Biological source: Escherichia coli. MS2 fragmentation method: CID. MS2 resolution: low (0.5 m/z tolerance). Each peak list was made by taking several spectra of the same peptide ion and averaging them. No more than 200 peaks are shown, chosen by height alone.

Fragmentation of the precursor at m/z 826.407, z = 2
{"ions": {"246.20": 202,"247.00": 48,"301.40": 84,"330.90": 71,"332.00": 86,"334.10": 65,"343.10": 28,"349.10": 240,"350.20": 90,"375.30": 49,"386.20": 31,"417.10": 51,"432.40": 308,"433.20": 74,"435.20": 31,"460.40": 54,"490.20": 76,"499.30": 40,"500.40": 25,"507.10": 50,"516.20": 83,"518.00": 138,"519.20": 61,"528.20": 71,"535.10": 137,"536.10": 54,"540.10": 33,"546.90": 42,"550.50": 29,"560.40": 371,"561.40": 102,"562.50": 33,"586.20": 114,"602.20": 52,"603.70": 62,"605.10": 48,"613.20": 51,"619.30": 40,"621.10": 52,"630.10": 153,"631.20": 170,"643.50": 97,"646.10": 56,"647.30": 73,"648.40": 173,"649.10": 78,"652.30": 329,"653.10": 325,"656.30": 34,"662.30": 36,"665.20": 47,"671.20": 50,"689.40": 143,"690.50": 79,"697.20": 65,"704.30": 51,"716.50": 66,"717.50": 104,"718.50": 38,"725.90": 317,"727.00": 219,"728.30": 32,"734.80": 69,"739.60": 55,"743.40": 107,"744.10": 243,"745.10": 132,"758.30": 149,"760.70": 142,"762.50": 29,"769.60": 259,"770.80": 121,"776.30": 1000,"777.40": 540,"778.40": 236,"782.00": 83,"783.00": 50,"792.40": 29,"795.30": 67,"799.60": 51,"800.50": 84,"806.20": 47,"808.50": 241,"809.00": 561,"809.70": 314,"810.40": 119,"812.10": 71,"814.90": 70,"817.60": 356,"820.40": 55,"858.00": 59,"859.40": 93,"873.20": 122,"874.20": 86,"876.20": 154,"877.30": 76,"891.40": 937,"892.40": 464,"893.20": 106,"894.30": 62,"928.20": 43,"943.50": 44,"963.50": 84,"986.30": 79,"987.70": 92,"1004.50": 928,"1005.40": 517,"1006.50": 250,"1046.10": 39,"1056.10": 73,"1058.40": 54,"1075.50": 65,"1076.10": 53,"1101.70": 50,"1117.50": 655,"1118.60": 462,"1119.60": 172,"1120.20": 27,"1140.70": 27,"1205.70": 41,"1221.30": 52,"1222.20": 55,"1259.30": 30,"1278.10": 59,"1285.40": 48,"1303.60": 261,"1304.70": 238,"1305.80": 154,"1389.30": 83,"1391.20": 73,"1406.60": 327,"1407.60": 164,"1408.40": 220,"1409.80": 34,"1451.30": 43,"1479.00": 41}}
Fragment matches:
  246.20 y2
  332.00 b3-NH3
  349.10 b3
  375.30 y3
  507.10 a4
  535.10 b4
  536.10 b4 iso1
  560.40 y5
  561.40 y5 iso1
  631.20 b5-NH3
  648.40 b5
  652.30 y11++
  689.40 y6
  690.50 y6 iso1
  725.90 y12++
  743.40 b6-H2O
  758.30 y7-H2O
  769.60 y13++
  776.30 y7
  777.40 y7 iso1
  817.60 precursor-H2O++
  859.40 b7-NH3
  891.40 y8
  892.40 y8 iso1
  963.50 b8
  1004.50 y9
  1005.40 y9 iso1
  1075.50 b9-NH3
  1117.50 y10
  1118.60 y10 iso1
  1303.60 y11
  1304.70 y11 iso1
  1406.60 b12
  1407.60 b12 iso1
Plausible peptides: {"NSFWLLDSEKGEAR": 0.99}
Modified residues: none; Molecular formula: C73H110N20O24; Explained intensity: 53%; Taxon: Escherichia coli